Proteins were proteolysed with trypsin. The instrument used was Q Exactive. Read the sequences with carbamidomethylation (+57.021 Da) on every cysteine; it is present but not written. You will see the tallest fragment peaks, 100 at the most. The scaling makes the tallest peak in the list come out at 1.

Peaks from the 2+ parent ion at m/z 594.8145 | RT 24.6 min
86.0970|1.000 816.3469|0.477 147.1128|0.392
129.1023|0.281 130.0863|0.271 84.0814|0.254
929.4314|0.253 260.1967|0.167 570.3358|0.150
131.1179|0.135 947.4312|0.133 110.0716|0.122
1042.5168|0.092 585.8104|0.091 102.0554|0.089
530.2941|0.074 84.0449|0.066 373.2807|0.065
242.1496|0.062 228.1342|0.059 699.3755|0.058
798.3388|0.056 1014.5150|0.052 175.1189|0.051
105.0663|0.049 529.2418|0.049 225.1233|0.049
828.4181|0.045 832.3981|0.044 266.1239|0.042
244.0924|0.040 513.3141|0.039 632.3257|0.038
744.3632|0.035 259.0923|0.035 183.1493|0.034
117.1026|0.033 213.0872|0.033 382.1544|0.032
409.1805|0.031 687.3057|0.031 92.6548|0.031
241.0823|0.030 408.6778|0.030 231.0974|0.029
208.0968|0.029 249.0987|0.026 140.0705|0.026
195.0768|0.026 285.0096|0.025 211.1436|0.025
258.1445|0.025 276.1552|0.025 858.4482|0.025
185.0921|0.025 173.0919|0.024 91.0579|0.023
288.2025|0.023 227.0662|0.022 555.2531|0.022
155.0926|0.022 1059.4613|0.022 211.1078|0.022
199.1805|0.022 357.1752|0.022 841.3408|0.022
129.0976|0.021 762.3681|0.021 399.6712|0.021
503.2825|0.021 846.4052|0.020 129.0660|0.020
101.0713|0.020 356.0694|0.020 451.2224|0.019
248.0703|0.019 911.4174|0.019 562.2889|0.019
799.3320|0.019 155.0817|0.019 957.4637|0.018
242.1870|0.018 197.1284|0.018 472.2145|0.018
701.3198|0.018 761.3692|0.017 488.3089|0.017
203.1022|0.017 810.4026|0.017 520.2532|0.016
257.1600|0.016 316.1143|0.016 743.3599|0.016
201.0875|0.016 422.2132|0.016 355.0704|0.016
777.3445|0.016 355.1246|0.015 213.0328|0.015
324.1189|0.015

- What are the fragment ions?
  [(84.04, "imm(E-H2O)"), (84.08, "imm(K-NH3)"), (86.10, "imm(L/I)"), (101.07, "imm(Q)"), (102.06, "a1"), (129.10, "y1-H2O"), (130.09, "y1-NH3"), (147.11, "y1"), (173.09, "a2"), (201.09, "b2"), (242.19, "y2-H2O"), (244.09, "QD internal"), (260.20, "y2"), (357.18, "QDL internal"), (373.28, "y3"), (399.67, "b7-H2O++"), (408.68, "b7++"), (409.18, "b7++ isotope"), (472.21, "b4"), (488.31, "y4"), (530.29, "y9++"), (555.25, "b5-H2O"), (585.81, "parent-H2O++"), (701.32, "b6"), (798.34, "b7-H2O"), (816.35, "b7"), (911.42, "b8-H2O"), (929.43, "b8"), (1014.52, "a9"), (1042.52, "b9")]

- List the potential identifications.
  * EARDTQDLLK	0.99

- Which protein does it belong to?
  Periplakin (PPL, A0A671V0I1), residues 324 to 333.